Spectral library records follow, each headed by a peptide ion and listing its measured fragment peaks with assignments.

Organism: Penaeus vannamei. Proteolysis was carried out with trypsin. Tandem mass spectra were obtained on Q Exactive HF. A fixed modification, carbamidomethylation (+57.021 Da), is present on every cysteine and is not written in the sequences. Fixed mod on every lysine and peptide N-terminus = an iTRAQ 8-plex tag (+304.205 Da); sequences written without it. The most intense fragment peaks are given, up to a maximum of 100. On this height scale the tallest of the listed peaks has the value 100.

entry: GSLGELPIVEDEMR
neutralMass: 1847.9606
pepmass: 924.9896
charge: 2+
peak_list:
  104.053: 6  # imm(M)
  110.071: 22
  112.087: 8  # imm(R-17)
  136.075: 14
  139.086: 6
  141.092: 10
  143.099: 35
  143.110: 12
  145.098: 46
  145.110: 22
  147.109: 8
  149.117: 10
  156.077: 8
  157.096: 10
  158.080: 6
  158.092: 12  # y1-17
  159.090: 9
  160.087: 8
  161.110: 14
  163.097: 8
  163.110: 22
  175.119: 74  # y1
  183.149: 14  # internal-LP-28
  201.182: 88
  203.183: 10
  205.189: 10
  211.143: 12  # internal-LP
  212.101: 6
  219.192: 61
  221.193: 12
  223.201: 9
  227.102: 15
  245.075: 6  # internal-ED
  253.079: 14
  276.133: 7
  289.132: 12  # y2-17
  298.137: 17
  305.208: 27
  306.159: 79  # y2
  310.212: 7  # internal-PIV
  319.188: 6
  323.216: 11
  344.146: 7  # internal-VED
  362.231: 61  # b1
  401.184: 5
  404.275: 8
  406.257: 6
  417.190: 9  # y3-18
  418.175: 5  # y3-17
  418.291: 35
  421.269: 17  # a2
  431.254: 23  # b2-18
  435.201: 83  # y3
  435.267: 8
  449.262: 51  # b2
  451.314: 16
  479.774: 7
  532.337: 8
  534.354: 23  # a3
  544.336: 11  # b3-18
  550.222: 32  # y4
  554.281: 8  # internal-PIVED
  562.345: 27  # b3
  619.372: 21  # b4
  679.268: 11  # y5
  683.327: 9  # internal-PIVEDE
  720.411: 13
  721.436: 7
  748.410: 81  # b5
  776.388: 6
  778.338: 15  # y6
  779.352: 6
  795.424: 5
  833.493: 11
  860.466: 11
  861.499: 54  # b6
  881.413: 14
  897.470: 6
  907.414: 6
  915.981: 13  # prec-18^2
  971.454: 9  # y8-17
  988.264: 6
  988.475: 63  # y8
  1071.618: 9  # b8
  1101.551: 32  # y9
  1170.706: 7  # b9
  1230.602: 9  # y10
  1287.617: 40  # y11
  1400.707: 14  # y12
  1414.770: 13  # b11
  1487.735: 18  # y13
  1526.767: 6
  1543.799: 12  # b12
  1544.761: 100
  1630.790: 21
  1632.761: 6
  1688.848: 12
  1704.860: 10
  1706.840: 25
  1707.874: 13
Conf.: 99%

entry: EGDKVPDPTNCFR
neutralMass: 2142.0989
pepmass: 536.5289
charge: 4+
peak_list:
  102.055: 2  # imm(E)
  110.071: 3
  139.086: 5
  141.093: 13
  143.100: 2
  145.100: 2
  145.111: 1
  147.110: 12
  149.045: 3
  149.117: 5
  153.107: 18
  157.097: 2
  158.092: 2  # y1-17
  159.104: 4
  163.112: 1
  167.056: 2
  171.112: 5  # internal-PT-28
  173.056: 2  # internal-GD
  175.119: 6  # y1
  185.092: 12  # internal-PD-28
  199.107: 3  # internal-PT
  201.182: 3
  203.184: 11
  205.191: 6
  213.087: 21  # internal-PD
  217.629: 1
  219.193: 5
  219.385: 2
  219.418: 2
  221.194: 13
  223.200: 2
  239.093: 2
  252.689: 1
  253.082: 1
  259.092: 2
  270.144: 3
  281.052: 4
  288.151: 2
  299.062: 16
  302.099: 2
  305.207: 19
  313.149: 2  # internal-PTN
  322.187: 2  # y2
  323.218: 3
  344.974: 1
  359.027: 3
  388.281: 7
  388.677: 1  # y6-18^2
  397.685: 19  # y6^2
  415.038: 6
  434.249: 16  # b1
  451.315: 6
  455.197: 2  # y7^2
  482.217: 3  # y3
  491.270: 2  # b2
  503.724: 6  # y8^2
  504.371: 2
  505.300: 2
  505.802: 12
  510.796: 2  # b4-18^2
  519.301: 9
  519.800: 100  # b4^2
  522.352: 5
  554.836: 2
  555.336: 20
  568.835: 3
  569.335: 31  # b5^2
  575.836: 2
  579.231: 2  # y4-17
  588.288: 2  # b3-18
  596.262: 16  # y4
  605.327: 4
  606.298: 24  # b3
  622.337: 2
  623.326: 15
  637.378: 4
  654.861: 2
  655.372: 2
  675.378: 7  # b7^2
  697.310: 13  # y5
  707.293: 5
  712.382: 3
  734.399: 8
  755.900: 4
  776.351: 12  # y6-18
  778.345: 3
  784.451: 5
  794.362: 70  # y6
  805.465: 3
  818.417: 2  # y11-17^2
  833.463: 3
  874.488: 2
  889.489: 2
  892.501: 2
  909.392: 4  # y7
  910.381: 2
  988.426: 2  # y8-18
  989.415: 2  # y8-17
  991.563: 1
  1006.438: 16  # y8
Conf.: 99%

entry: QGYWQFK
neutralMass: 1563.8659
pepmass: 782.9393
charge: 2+
peak_list:
  101.071: 3  # imm(Q)
  110.071: 15
  129.102: 3
  130.065: 6
  133.043: 3
  136.075: 14  # imm(Y)
  139.086: 5
  141.092: 7
  143.099: 30
  143.110: 8
  145.099: 42
  145.109: 12
  147.110: 9
  149.116: 5
  157.097: 4
  158.081: 7
  159.091: 13  # imm(W)
  159.104: 3
  160.087: 6
  161.110: 9
  163.097: 5
  163.110: 20
  170.100: 3
  175.119: 16
  188.109: 9
  188.150: 6
  199.107: 4
  201.181: 100
  203.182: 12
  205.189: 11
  219.192: 62
  221.193: 8
  223.199: 7
  233.131: 5
  253.077: 10
  272.104: 4
  290.150: 4
  301.421: 4
  305.208: 21  # tag ion
  315.144: 3
  323.216: 8
  362.231: 17
  380.197: 3
  387.196: 3
  405.275: 3  # a1
  420.229: 5
  433.267: 35  # b1
  434.265: 6
  435.169: 3
  440.275: 4
  442.266: 3
  451.314: 30  # y1
  481.305: 7
  490.294: 10  # b2
  508.264: 3
  508.336: 12
  567.325: 5
  598.383: 14  # y2
  623.342: 11
  625.358: 12  # a3
  653.352: 17  # b3
  664.429: 4
  674.353: 4
  708.428: 7  # y3-18
  709.434: 10
  726.443: 5  # y3
  736.425: 10
  774.424: 5  # prec-17^2
  811.428: 6
  827.486: 6
  839.436: 11  # b4
  899.492: 4
  900.489: 5
  912.509: 5  # y4
  956.508: 5
  957.501: 7
  958.518: 4
  967.491: 13  # b5
  1042.478: 3
  1055.603: 4
  1056.581: 7
  1114.585: 3
  1131.597: 5
  1132.596: 9  # y6
  1242.652: 6
  1243.648: 7
  1259.702: 17
  1260.676: 26
  1261.659: 12
  1345.719: 5
  1346.702: 9
  1347.685: 6
  1401.818: 3
  1403.786: 7
  1404.763: 3
  1419.802: 4
  1420.779: 4
  1421.780: 7
  1422.777: 7
  1424.771: 3
Conf.: 98%

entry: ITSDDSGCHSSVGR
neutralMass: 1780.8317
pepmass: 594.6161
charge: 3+
peak_list:
  110.072: 73  # imm(H)
  112.087: 13  # imm(R-17)
  125.107: 7
  133.043: 10  # imm(C(cam))
  139.087: 13
  141.093: 26
  142.123: 43
  143.101: 12
  145.100: 17
  147.110: 28
  149.116: 19
  152.107: 10
  153.107: 14
  156.077: 9
  157.097: 12
  158.080: 15
  158.093: 9  # y1-17
  159.104: 28
  160.088: 23
  161.111: 8
  163.111: 18
  169.133: 7
  175.119: 59  # y1
  187.144: 84
  189.087: 8
  197.128: 16
  201.183: 33
  203.183: 41
  205.191: 23
  215.139: 36
  219.194: 28
  221.194: 38
  223.201: 25
  232.139: 20  # y2
  239.095: 11
  285.010: 23
  287.007: 9
  299.061: 11
  303.189: 8
  304.162: 22
  305.208: 17
  307.188: 7
  312.664: 9  # y6-18^2
  317.170: 10
  319.186: 8
  321.202: 9
  321.670: 19  # y6^2
  323.217: 71
  331.210: 14  # y3
  335.184: 13
  355.070: 30
  356.071: 36
  357.067: 23
  362.230: 10
  417.542: 34
  418.245: 32  # y4
  449.299: 12
  451.312: 10
  455.886: 20
  473.250: 14
  486.245: 8
  494.228: 12
  505.274: 82  # y5
  517.234: 20
  523.239: 41
  530.262: 10
  544.345: 8
  545.819: 9
  550.920: 16
  551.247: 10
  556.588: 8
  556.920: 70
  558.554: 15
  558.891: 17
  568.750: 9
  572.657: 8
  583.299: 15
  586.354: 9
  587.289: 8
  596.326: 8
  616.808: 25
  625.297: 8
  625.812: 62
  629.307: 7
  642.334: 40  # y6
  673.777: 8  # y13-18^2
  683.324: 50
  740.395: 8
  740.837: 21
  750.353: 12
  775.348: 12
  784.355: 100  # y7-18
  802.364: 7  # y7
  825.876: 12
  826.290: 14
  834.880: 79
  855.535: 18
  859.389: 10  # y8
  884.420: 11
  884.564: 8
Conf.: 99%

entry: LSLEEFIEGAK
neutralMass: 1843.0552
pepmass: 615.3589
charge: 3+
peak_list:
  101.071: 2
  102.055: 25  # imm(E)
  104.053: 3
  110.071: 4
  129.102: 2
  143.101: 12
  145.099: 18
  145.110: 6
  153.109: 3
  159.091: 4
  161.110: 4
  163.111: 6
  166.086: 7
  169.060: 2  # internal-EG-18
  175.119: 3
  183.149: 4
  187.071: 3  # internal-EG
  188.111: 5
  188.150: 2
  197.128: 2
  201.124: 3  # internal-SL
  201.182: 38
  211.144: 3
  212.102: 2
  215.139: 7  # internal-LE-28
  219.192: 43
  226.162: 3  # y1^2
  231.113: 3
  233.132: 3
  233.165: 9  # internal-FI-28
  241.082: 4  # internal-EE-18
  243.133: 14  # internal-LE
  249.122: 3  # internal-EF-28
  253.079: 2
  253.117: 6
  259.091: 10  # internal-EE
  261.159: 4  # internal-FI
  261.679: 3  # y2^2
  277.118: 3  # internal-EF
  300.157: 3  # internal-IEG
  300.703: 3
  301.427: 3
  304.168: 2
  305.209: 15  # tag ion
  323.218: 2
  325.182: 5
  361.190: 3
  374.230: 9
  386.203: 3
  388.283: 2
  390.299: 2  # a1
  418.294: 30  # b1
  420.238: 2
  434.249: 4
  438.751: 7
  450.315: 4
  451.315: 68  # y1
  452.326: 7
  459.209: 3  # internal-SLEE
  472.219: 4
  486.305: 3
  487.316: 9  # b2-18
  490.233: 5
  505.326: 15  # b2
  512.285: 3
  521.299: 4
  522.353: 18  # y2
  564.401: 5
  578.371: 4
  579.374: 71  # y3
  590.412: 3  # a3
  600.399: 7  # b3-18
  618.411: 20  # b3
  635.437: 2
  649.362: 3
  660.349: 3
  690.407: 15  # y4-18
  695.415: 5
  707.407: 2
  708.416: 41  # y4
  709.429: 11
  711.351: 2
  747.452: 35  # b4
  755.467: 2
  761.123: 3
  767.386: 10
  808.422: 3
  809.422: 5
  821.503: 7  # y5
  827.484: 4
  848.503: 7  # a5
  858.492: 2
  875.487: 6
  876.495: 100  # b5
  977.529: 3
  995.569: 12  # a6
  1005.558: 3  # b6-18
  1022.572: 4
  1023.563: 59  # b6
  1136.653: 5  # b7
Conf.: 99%